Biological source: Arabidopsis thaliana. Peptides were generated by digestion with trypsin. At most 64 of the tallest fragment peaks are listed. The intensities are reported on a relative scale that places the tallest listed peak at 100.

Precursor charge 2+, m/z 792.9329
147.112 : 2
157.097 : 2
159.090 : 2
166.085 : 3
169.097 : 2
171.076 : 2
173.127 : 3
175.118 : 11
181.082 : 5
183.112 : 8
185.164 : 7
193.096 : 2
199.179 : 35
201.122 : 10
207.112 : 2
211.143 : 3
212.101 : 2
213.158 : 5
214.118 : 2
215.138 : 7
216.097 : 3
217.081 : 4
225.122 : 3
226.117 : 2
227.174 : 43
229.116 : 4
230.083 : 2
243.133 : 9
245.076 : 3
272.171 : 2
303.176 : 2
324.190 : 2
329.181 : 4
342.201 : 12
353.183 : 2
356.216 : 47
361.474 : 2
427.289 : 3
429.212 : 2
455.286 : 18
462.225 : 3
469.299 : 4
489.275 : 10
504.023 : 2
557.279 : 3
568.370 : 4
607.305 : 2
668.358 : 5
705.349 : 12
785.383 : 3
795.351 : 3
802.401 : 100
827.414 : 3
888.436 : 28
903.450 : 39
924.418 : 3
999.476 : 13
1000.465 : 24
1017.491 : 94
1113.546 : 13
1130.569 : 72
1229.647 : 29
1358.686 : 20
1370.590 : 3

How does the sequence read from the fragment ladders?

Neutral mass 1583.851 Da (precursor m/z 792.9329, 2+).

The y series goes from the C-terminus, and its starting value is water plus a proton (19.018):
y1 175.118: +156.100 = R
y2 303.176: +128.058 = Q
y ion 489.275: +186.099 = a gap that may be W, or S + V (this step gives no order)
y ion 705.349: +216.074 = a gap that may be C + L/I, or D + T, or E + S (this step gives no order)
y ion 802.401: +97.052 = P
y ion 903.450: +101.049 = T
y ion 1017.491: +114.041 = N
y ion 1130.569: +113.078 = L/I
y ion 1229.647: +99.078 = V
y ion 1358.686: +129.039 = E
From the end of the y ladder to the whole peptide (MH+): 226.17 = a gap consistent with L/I + L/I

b ladder as read from the N-terminus, with a proton (1.007) as the base:
b2 227.174: +226.167 = a gap consistent with L/I + L/I
b3 356.216: +129.042 = E
b4 455.286: +99.070 = V
b5 568.370: +113.084 = L/I

Together the steps give [226.167]EVLNTP[216.074][186.099]QR, with each open stretch written as its mass. Leu and Ile weigh the same, so both are written L.

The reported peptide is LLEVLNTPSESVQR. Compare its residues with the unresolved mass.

226.167: LL, 226.168 by calculation
216.074: SE, 216.075 by calculation
186.099: SV, 186.100 by calculation
Its calculated mass is 1583.852 Da, and the precursor gives 1583.851.

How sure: confident
Ion assignments: 175.118 (y1); 185.164 (int VL-CO); 199.179 (a2); 201.122 (int EV-CO); 213.158 (int VL); 215.138 (int LE-CO); 216.097 (int NT); 217.081 (int SE); 225.122 (int LE-H2O); 227.174 (b2); 229.116 (int EV); 243.133 (int LE); 303.176 (y2); 324.190 (int LEV-H2O); 329.181 (int LNT); 342.201 (int LEV); 356.216 (b3); 427.289 (a4); 455.286 (b4); 489.275 (y4); 557.279 (y10-NH3++); 568.370 (b5); 705.349 (y6); 802.401 (y7); 903.450 (y8); 999.476 (y9-H2O); 1000.465 (y9-NH3); 1017.491 (y9); 1113.546 (y10-NH3); 1130.569 (y10); 1229.647 (y11); 1358.686 (y12)